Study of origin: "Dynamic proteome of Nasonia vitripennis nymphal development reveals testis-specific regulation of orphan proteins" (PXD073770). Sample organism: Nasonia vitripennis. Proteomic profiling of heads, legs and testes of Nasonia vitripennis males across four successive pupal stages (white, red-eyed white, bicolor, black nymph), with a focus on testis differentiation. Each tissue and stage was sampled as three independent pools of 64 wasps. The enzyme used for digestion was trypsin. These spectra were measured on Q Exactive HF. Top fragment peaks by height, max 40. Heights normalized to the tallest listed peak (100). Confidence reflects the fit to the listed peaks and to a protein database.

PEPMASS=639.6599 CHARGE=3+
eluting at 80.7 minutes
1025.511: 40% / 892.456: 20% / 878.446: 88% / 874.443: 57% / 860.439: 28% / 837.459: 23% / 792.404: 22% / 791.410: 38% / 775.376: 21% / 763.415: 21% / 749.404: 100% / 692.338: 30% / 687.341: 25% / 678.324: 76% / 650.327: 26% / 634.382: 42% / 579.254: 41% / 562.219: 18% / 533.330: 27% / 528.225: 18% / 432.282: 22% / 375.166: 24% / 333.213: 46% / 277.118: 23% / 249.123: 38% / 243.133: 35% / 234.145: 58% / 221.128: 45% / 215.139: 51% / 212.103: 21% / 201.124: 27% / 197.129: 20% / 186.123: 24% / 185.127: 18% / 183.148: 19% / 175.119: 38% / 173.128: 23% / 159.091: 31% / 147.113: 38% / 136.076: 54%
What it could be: {"VPNYGFITFEDTTVVSK": "99%"}
Modifications: none; Formula: C89H133N19O28; Monoisotopic mass: 1915.9567 Da; Matched intensity: 79%; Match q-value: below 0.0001; Precursor neutral mass: 1915.958 Da; Residues whose order the peaks leave open: V1-P2, N3-F6
Fragment ions: 136.08 is immonium Y; 147.11 is y1; 173.13 is internal TV-CO; 197.13 is b2; 201.12 is internal TV; 212.10 is internal PN; 215.14 is internal IT; 221.13 is internal TF-CO; 234.15 is y2; 249.12 is internal TF; 277.12 is internal FE; 333.21 is y3; 375.17 is internal PNY; 432.28 is y4; 533.33 is y5; 579.25 is internal PNYGF; 634.38 is y6; 650.33 is a6; 678.32 is b6; 692.34 is internal PNYGFI; 749.40 is y7; 763.42 is a7; 791.41 is b7; 860.44 is y8-H2O; 874.44 is b8-H2O; 878.45 is y8; 892.46 is b8; 1025.51 is y9